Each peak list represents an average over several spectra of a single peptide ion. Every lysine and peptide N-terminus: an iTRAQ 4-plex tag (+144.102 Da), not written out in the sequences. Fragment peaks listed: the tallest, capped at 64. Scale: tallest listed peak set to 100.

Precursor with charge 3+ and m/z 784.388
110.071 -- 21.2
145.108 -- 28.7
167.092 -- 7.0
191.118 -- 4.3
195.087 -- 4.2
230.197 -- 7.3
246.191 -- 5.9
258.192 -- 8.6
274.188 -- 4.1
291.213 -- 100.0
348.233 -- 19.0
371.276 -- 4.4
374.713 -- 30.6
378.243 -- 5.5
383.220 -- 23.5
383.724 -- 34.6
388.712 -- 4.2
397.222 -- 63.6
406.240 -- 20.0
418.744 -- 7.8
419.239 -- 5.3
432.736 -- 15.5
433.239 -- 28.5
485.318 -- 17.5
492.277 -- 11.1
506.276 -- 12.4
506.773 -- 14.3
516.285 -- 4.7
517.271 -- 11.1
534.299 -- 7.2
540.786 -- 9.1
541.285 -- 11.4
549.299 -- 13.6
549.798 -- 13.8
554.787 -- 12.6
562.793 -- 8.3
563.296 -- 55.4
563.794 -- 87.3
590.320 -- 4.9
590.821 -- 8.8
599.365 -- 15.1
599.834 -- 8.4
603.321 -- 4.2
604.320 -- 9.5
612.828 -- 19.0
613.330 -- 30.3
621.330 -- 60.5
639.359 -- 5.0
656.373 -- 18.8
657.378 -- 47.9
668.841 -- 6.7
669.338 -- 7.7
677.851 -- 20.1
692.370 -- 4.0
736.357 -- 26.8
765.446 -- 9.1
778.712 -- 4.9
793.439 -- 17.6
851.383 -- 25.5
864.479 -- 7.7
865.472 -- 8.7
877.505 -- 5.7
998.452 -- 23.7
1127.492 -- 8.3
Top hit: ILNNGHAFNVEFDDSQDK, probability 0.99
PTMs: only the fixed ones; Bond coverage: 16 of 17
What each peak is:
* 291.21 = y1
* 406.24 = y2
* 534.30 = y3
* 621.33 = y4
* 736.36 = y5
* 851.38 = y6
* 998.45 = y7
* 1127.49 = y8
* 258.19 = b1
* 371.28 = b2
* 485.32 = b3
* 599.37 = b4
* 793.44 = b6
* 397.22 = b6^2+
* 864.48 = b7
* 506.28 = b8^2+
* 563.30 = b9^2+
* 612.83 = b10^2+
* 274.19 = y1-NH3
* 516.29 = y3-H2O
* 517.27 = y3-NH3
* 603.32 = y4-H2O
* 639.36 = b5-NH3
* 388.71 = b6-NH3^2+
* 554.79 = b9-NH3^2+
* 668.84 = b11-NH3^2+
* 230.20 = a1
* 765.45 = a6
* 778.71 = precursor-NH3^3+
* 167.09 = GH-CO internal
* 195.09 = GH internal
* 110.07 = Imm-H
* 145.11 = tag ion
* 506.77 = b8^2+ isotope
* 669.34 = b11-NH3^2+ isotope

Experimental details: Sampled organism(s): Plasmodium falciparum. Fragmentation method: HCD.